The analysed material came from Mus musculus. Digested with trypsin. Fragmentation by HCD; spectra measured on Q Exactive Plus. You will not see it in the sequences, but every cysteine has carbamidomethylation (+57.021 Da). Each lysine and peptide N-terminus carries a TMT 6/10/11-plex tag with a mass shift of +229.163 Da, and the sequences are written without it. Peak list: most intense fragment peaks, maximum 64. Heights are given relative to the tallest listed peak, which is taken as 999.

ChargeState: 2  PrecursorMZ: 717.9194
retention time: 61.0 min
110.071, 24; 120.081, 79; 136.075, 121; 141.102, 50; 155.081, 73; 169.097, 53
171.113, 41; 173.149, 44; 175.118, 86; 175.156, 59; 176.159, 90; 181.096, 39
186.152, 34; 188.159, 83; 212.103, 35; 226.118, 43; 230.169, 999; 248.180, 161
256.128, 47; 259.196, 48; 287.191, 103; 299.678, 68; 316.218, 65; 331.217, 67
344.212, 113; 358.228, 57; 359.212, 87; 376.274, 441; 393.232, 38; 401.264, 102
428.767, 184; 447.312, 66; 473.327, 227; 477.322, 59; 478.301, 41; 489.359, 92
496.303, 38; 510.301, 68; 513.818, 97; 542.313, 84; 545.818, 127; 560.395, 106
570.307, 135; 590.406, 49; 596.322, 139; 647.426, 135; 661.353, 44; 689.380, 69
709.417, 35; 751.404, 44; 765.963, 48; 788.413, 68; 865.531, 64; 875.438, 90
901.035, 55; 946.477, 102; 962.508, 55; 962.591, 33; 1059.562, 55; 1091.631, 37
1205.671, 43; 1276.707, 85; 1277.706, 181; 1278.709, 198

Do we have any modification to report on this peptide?
No modifications to list.

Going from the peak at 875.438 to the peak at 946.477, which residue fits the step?
Taking the difference yields 71.039, in agreement with alanine (A), residue mass 71.037.

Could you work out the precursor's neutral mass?
Multiplying (m/z − 1.00728) by 2 gives a neutral mass of 1433.824 Da.

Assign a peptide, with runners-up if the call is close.
GGPEFASALK (prob. 99%)

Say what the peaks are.
120.081: imm F, 230.169: intact tag, 259.196: a1, 287.191: b1, 316.218: a2, 344.212: b2, 376.274: y1, 489.359: y2, 542.313: a4, 560.395: y3, 570.307: b4, 647.426: y4, 788.413: b6, 865.531: y6, 875.438: b7, 946.477: b8, 1059.562: b9, 1091.631: y8

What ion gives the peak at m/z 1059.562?
Assignment for m/z 1059.562: b9, i.e. the first 9 residues (GGPEFASAL), charge 1+.

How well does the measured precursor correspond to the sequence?
The deviation from the calculated m/z of 717.9215 is -2.9 ppm.

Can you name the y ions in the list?
y1, y2, y3, y4, y6 and y8.

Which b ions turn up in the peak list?
b1, b2, b4, b6, b7, b8 and b9.